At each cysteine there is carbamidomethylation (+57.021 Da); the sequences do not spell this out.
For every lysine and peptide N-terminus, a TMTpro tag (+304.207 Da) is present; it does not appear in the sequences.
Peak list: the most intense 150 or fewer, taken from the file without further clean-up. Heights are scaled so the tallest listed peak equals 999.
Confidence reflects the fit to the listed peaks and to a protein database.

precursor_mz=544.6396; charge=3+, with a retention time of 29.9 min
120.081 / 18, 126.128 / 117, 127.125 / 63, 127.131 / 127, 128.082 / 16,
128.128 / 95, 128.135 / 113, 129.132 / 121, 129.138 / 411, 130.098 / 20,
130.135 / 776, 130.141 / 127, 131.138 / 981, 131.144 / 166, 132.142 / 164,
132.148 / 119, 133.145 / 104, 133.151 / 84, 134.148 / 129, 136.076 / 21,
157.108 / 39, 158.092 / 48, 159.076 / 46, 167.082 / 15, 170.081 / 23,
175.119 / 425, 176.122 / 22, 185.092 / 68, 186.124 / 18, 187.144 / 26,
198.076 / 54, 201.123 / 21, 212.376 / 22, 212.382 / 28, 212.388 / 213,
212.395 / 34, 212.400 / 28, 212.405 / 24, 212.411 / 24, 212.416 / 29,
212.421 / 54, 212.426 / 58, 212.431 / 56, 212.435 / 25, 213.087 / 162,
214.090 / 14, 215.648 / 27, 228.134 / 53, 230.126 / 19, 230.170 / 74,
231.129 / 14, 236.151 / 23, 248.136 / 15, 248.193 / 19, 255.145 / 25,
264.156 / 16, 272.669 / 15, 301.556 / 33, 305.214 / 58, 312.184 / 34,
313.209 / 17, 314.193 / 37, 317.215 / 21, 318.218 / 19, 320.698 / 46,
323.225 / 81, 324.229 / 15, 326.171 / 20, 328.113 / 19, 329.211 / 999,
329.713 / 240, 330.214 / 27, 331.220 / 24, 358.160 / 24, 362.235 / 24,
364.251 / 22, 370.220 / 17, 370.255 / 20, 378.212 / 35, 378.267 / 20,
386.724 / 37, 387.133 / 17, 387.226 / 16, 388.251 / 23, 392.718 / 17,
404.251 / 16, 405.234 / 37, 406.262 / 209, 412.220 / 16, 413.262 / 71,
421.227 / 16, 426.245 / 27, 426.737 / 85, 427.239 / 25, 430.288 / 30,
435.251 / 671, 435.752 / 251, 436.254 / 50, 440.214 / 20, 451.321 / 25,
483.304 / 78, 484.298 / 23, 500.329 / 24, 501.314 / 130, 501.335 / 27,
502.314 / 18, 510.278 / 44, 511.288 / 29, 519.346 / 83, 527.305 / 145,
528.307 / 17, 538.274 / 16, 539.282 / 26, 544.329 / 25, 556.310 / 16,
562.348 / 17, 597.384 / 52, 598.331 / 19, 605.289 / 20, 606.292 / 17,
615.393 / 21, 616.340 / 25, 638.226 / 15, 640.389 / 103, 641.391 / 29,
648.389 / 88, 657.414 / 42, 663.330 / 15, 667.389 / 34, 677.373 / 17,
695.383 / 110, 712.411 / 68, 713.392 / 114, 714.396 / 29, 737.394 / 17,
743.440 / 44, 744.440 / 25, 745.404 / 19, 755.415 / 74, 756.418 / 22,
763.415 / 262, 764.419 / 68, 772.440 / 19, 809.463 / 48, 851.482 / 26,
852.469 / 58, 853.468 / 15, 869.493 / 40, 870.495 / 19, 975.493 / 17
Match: TLEDPDLNVRR
Posterior probability: 0.99
Lower-ranked matches: n/a
Modified residues: only the fixed ones
Chemical formula: C63[13C]7H119N19[15N]2O23
Calculated mass: 1630.8963 Da
Precursor mass error: +0.4 ppm
Share of listed intensity explained: 79%
Cleavages seen: 9 of 10
Taxon: Rattus norvegicus
Neutral mass: 1630.897 Da
Annotated peaks: 175.119 = y(1), 430.288 = y(3), 215.648 = y(3)^2+, 272.669 = y(4)^2+, 657.414 = y(5), 329.211 = y(5)^2+, 772.440 = y(6), 386.724 = y(6)^2+, 869.493 = y(7), 435.251 = y(7)^2+, 406.262 = b(1), 519.346 = b(2), 648.389 = b(3), 763.415 = b(4), 975.493 = b(6), 157.108 = y(1)-H2O, 158.092 = y(1)-NH3, 313.209 = y(2)-H2O, 314.193 = y(2)-NH3, 413.262 = y(3)-NH3, 527.305 = y(4)-NH3, 264.156 = y(4)-NH3^2+, 640.389 = y(5)-NH3, 320.698 = y(5)-NH3^2+, 755.415 = y(6)-NH3, 378.212 = y(6)-NH3^2+, 851.482 = y(7)-H2O, 852.469 = y(7)-NH3, 426.245 = y(7)-H2O^2+, 426.737 = y(7)-NH3^2+, 501.335 = b(2)-H2O, 745.404 = b(4)-H2O, 378.267 = a(1), 185.092 = internal-DP-CO, 213.087 = internal-DP, 228.134 = internal-LN, 326.171 = internal-PDL, 328.113 = internal-DPD, 358.160 = internal-LED, 370.220 = internal-NVR, 440.214 = internal-PDLN, 483.304 = internal-LNVR, 539.282 = internal-PDLNV, 695.383 = internal-PDLNVR, 305.214 = tag ion, 126.128 = reporter ion, 127.125 = reporter ion, 127.131 = reporter ion, 128.128 = reporter ion, 128.135 = reporter ion, 129.132 = reporter ion, 129.138 = reporter ion, 130.135 = reporter ion, 130.141 = reporter ion, 131.138 = reporter ion, 131.144 = reporter ion, 132.142 = reporter ion, 132.148 = reporter ion, 133.145 = reporter ion, 133.151 = reporter ion, 134.148 = reporter ion, 176.122 = y(1) 13C, 214.090 = internal-DP 13C, 329.713 = y(5)^2+ 13C, 330.214 = y(5)^2+ 13C2, 387.226 = y(6)^2+ 13C, 427.239 = y(7)-NH3^2+ 13C, 435.752 = y(7)^2+ 13C, 436.254 = y(7)^2+ 13C2, 528.307 = y(4)-NH3 13C, 641.391 = y(5)-NH3 13C, 756.418 = y(6)-NH3 13C, 764.419 = b(4) 13C, 853.468 = y(7)-NH3 13C, 870.495 = y(7) 13C

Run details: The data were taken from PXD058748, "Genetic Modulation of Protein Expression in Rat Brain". Material from Rattus norvegicus was analysed. Experimental condition: material: whole brain. The digest was prepared with trypsin. Instrument and fragmentation method: Orbitrap Fusion, HCD.